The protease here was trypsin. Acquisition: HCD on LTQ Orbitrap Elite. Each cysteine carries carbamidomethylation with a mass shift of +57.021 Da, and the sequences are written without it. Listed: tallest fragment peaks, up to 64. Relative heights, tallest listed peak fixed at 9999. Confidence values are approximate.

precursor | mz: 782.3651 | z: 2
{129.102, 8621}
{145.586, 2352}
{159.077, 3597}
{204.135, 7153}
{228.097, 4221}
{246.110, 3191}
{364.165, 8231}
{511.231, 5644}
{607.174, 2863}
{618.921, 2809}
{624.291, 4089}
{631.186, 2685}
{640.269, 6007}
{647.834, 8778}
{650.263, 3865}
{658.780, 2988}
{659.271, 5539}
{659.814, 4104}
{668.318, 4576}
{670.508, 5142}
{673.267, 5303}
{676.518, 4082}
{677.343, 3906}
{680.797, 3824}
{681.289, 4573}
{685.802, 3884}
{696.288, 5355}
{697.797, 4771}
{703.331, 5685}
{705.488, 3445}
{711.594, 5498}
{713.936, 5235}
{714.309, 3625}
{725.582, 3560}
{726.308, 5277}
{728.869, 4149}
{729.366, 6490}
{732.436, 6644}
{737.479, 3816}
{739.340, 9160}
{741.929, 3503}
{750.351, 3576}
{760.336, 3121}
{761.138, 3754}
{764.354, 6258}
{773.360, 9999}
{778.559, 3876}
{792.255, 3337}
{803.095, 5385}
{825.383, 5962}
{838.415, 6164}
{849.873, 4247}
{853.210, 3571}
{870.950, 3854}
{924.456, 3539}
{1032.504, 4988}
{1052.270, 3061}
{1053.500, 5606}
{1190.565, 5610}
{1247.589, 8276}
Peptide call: TGSAGGTGHVVEFCGK
Estimated confidence: 0.99
Could also be: none found
Mods: only the fixed ones | Precursor error: +0.6 ppm | Bonds covered: 11 of 15 | Observed mass: 1562.716 Da | Order not shown by the fragments: T1-G2, G6-T7, G8-H9, G15-K16
Fragment annotation: 204.135 is y(2), 364.165 is y(3), 511.231 is y(4), 640.269 is y(5), 739.340 is y(6), 838.415 is y(7), 1032.504 is y(9), 1190.565 is y(11), 1247.589 is y(12), 624.291 is y(12)(2+), 659.814 is y(13)(2+), 703.331 is y(14)(2+), 159.077 is b(2), 246.110 is b(3), 726.308 is b(9), 825.383 is b(10), 924.456 is b(11), 1053.500 is b(12), 680.797 is b(14)(2+), 129.102 is y(1)-H2O, 228.097 is b(3)-H2O, 773.360 is p-H2O(2+)